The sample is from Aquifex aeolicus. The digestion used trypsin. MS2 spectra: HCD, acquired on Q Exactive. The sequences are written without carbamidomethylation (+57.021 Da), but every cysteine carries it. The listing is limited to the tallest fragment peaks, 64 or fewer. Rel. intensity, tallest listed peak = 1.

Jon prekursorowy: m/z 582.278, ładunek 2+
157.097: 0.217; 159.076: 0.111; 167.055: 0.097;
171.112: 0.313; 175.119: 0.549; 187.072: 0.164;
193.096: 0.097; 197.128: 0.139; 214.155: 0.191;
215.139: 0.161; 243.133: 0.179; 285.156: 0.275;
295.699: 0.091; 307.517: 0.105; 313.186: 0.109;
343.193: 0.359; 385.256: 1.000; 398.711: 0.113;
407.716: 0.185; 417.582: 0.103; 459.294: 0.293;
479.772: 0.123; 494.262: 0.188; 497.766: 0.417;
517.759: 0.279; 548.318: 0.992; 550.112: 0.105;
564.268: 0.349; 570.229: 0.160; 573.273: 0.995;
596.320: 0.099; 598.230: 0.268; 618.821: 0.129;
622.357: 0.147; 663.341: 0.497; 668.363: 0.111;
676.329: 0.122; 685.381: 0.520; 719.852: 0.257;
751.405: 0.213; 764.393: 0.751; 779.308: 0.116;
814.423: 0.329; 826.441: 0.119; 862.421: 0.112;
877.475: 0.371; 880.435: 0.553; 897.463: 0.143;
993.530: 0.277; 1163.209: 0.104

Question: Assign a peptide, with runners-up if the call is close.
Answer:
1) EGYEHYPLR	high

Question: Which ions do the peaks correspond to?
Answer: {"a2": 159.076, "y1": 175.119, "b2": 187.072, "y5(2+)": 343.193, "y3": 385.256, "y6-18(2+)": 398.711, "y6(2+)": 407.716, "y8(2+)": 517.759, "y4": 548.318, "p-18(2+)": 573.273, "b5-18": 598.230, "y5-17": 668.363, "y5": 685.381, "b6": 779.308, "y6": 814.423}

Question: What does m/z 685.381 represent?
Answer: You are looking at y5 at m/z 685.381, which corresponds to the last 5 residues (HYPLR), charge 1+.

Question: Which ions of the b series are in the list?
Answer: b2 and b6.